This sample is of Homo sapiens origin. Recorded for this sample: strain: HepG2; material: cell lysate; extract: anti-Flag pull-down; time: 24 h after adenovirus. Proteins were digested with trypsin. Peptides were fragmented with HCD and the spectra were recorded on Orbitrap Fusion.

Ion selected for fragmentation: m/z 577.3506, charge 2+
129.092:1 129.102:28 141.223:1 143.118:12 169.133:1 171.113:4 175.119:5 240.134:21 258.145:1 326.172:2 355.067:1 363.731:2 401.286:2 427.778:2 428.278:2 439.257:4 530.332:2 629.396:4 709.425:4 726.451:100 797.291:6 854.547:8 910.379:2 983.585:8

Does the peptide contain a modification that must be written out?
No, there is none to report.

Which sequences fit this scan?
* GLEKPVEIIR [99%]

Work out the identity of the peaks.
mz,ion
143.118,a2
171.113,b2
175.119,y1
240.134,internal EK-H2O
258.145,internal EK
326.172,internal PVE
363.731,y6²⁺
401.286,y3
427.778,y7²⁺
428.278,y7²⁺+i
439.257,internal PVEI
530.332,y4
629.396,y5
709.425,y6-NH3
726.451,y6
854.547,y7
983.585,y8

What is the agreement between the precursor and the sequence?
Referenced to the computed m/z of 577.3506, the error is 0.0 ppm.

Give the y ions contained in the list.
y1, y3, y4, y5, y6, y7 and y8.

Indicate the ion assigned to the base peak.
The identity of the m/z 726.451 peak is y6: the last 6 residues (PVEIIR), charge 1+.

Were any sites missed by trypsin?
No missed cleavages.